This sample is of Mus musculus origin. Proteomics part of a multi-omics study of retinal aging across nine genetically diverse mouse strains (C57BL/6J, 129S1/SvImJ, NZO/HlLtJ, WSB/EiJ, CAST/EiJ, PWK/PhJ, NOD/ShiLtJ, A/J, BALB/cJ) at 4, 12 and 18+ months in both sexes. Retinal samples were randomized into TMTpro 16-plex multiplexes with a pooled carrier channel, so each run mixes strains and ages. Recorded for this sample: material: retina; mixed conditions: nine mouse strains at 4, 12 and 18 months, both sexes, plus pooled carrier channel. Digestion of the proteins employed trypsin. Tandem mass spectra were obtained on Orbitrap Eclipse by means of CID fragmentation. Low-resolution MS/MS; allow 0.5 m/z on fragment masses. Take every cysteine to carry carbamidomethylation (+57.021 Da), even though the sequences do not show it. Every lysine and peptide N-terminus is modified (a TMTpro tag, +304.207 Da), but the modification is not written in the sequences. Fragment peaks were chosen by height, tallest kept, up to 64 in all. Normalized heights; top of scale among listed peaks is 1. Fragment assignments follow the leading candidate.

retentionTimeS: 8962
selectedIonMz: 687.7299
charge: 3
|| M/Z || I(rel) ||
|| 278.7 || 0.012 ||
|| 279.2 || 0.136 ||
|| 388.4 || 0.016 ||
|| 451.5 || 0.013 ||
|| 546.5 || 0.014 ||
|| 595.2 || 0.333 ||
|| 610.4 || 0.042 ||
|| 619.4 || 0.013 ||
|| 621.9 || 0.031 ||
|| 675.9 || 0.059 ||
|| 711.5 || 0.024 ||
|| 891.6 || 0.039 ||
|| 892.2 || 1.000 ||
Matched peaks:
279.2: y2 +PY
711.5: y3 +K
675.9: b9 2+
892.2: b10 2+ +K
610.4: b8-H2O 2+
ID: LVEDLESFLKPY
Match confidence: tentative
Alternative assignments: none found